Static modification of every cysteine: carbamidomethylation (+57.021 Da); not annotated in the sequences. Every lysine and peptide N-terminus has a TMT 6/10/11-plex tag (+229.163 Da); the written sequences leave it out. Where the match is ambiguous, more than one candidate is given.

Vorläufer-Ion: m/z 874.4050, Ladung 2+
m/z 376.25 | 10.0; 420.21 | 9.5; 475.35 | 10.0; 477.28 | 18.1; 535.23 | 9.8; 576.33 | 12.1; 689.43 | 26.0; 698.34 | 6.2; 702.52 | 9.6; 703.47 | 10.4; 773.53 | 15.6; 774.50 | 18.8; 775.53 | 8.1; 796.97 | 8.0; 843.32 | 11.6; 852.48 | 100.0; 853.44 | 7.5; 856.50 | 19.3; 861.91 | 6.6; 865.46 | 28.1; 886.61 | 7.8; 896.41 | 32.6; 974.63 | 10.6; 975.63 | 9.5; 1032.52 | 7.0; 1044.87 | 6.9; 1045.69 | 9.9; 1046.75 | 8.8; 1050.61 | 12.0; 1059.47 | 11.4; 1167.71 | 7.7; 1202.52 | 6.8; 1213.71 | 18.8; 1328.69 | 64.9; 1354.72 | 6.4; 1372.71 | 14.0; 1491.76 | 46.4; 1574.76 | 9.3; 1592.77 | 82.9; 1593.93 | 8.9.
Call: WCIYPTYDYTH - very strong, 99%
Error: +2.3 ppm | Share of listed intensity explained: 68% | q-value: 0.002 | Observed mass: 1746.795 Da
Fragment ions:
420.21: y3
535.23: y4
576.33: b2
689.43: b3
698.34: y5
852.48: b4
853.44: b4 M+1
865.46: parent-H2O(2+)
896.41: y7
1032.52: b6-H2O
1050.61: b6
1059.47: y8
1213.71: b7
1328.69: b8
1491.76: b9
1574.76: b10-H2O
1592.77: b10
1593.93: b10 M+1

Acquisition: Sample source (organism): Homo sapiens. Sample details: run type: fraction series; strain: Jurkat; material: cells; health: T-cell acute lymphoblastic leukemia cell line; time: 4 hours; tmt channels: vehicle (DMSO) x3, ALV1 1 µM, ALV2 1 µM; fraction: 11. Protease: trypsin. Fragmentation: CID; instrument: Orbitrap Fusion Lumos. The fragment scans are low resolution (about ±0.5 m/z).